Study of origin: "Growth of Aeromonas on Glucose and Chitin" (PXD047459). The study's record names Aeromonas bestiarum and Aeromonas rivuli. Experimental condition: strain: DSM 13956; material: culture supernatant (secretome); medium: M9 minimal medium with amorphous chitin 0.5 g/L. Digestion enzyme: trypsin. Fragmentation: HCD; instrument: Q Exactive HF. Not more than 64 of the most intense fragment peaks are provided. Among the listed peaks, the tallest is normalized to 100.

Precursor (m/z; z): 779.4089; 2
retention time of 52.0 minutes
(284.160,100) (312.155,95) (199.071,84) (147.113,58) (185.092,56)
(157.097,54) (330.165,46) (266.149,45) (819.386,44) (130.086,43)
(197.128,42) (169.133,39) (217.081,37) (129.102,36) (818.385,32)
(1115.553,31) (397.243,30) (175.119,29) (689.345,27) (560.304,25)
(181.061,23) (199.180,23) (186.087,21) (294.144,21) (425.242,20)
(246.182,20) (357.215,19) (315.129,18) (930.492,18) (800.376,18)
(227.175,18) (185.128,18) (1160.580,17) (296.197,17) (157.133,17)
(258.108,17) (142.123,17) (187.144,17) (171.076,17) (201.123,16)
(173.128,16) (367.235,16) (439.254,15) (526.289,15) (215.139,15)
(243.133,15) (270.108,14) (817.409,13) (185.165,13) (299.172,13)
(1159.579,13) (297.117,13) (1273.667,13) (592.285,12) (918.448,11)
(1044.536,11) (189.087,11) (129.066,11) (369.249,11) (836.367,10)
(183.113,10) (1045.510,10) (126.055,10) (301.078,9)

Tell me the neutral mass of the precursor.
In daltons, 1556.803, from (m/z − 1.00728) × 2.

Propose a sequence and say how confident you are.
  ESLLANLQEGQEVK (prob. 99%)

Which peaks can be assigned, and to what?
147.113 y1 | 246.182 y2 | 560.304 y5 | 689.345 y6 | 817.409 y7 | 930.492 y8 | 1044.536 y9 | 1115.553 y10 | 217.081 b2 | 330.165 b3 | 129.102 y1-H2O | 130.086 y1-NH3 | 357.215 y3-H2O | 800.376 y7-NH3 | 199.071 b2-H2O | 312.155 b3-H2O | 425.242 b4-H2O | 189.087 a2 | 297.117 int. QEG-H2O | 299.172 int. LAN | 315.129 int. QEG

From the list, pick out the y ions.
y1, y2, y5, y6, y7, y8, y9 and y10.

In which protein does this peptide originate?
30S ribosomal protein S1 (rpsA, A0A081LQW2, Aeromonas caviae), residues 183 to 196; number of other genes with the same peptide: 2.

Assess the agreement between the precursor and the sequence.
We calculate m/z 779.4096, so the error is -0.9 ppm.